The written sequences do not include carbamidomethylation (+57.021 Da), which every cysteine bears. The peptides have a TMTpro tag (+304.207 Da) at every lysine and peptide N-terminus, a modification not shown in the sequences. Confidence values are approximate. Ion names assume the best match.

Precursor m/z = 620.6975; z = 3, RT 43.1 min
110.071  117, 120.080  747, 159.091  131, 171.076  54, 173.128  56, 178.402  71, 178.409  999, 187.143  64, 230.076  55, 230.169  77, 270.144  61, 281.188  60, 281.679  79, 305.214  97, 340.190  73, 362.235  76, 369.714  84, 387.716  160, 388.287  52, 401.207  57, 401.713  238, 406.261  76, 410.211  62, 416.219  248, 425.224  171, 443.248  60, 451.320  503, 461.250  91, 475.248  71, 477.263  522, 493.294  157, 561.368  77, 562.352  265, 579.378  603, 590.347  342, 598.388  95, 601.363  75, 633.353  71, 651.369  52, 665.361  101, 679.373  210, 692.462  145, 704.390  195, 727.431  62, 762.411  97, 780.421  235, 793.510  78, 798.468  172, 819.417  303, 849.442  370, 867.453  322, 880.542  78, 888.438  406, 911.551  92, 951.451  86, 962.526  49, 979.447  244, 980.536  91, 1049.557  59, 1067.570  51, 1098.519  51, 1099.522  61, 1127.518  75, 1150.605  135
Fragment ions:
y1: 451.320
y2: 579.378
y3: 692.462
y4: 793.510
y5: 880.542
b1: 406.261
b2: 493.294
b3: 679.373
b4: 780.421
b5: 867.453
b6: 980.536
b7: 1067.570
y2-H2O: 561.368
y2-NH3: 562.352
y2-NH3++: 281.679
b4-H2O: 762.411
b5-H2O: 849.442
b6-H2O: 962.526
b7-H2O: 1049.557
b8-H2O: 1150.605
imm(W): 159.091
whole tag: 305.214
Peptide candidates:
- TSWTSLSTIQK	0.99
Mods: only the fixed ones; Calculated monoisotopic mass: 1859.0650 Da; Bonds covered: 10 of 10; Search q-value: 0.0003; Source protein: Tudor and KH domain-containing protein (TDRKH, Q9Y2W6); Residues: 6-16; Organism: Homo sapiens; Observed mass: 1859.071 Da; Stretches of unproven order: none
Likely interfering peptide: M[+15.9949]VNHFIAEFK (3+), giving y2 598.388, b3 665.361, y3 727.431, y4 798.468, y5 911.551

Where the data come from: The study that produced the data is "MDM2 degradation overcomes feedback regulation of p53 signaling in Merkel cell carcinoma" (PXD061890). The biological source of the sample is Homo sapiens. Digestion of the proteins employed trypsin. Setup: Orbitrap Fusion Lumos, HCD.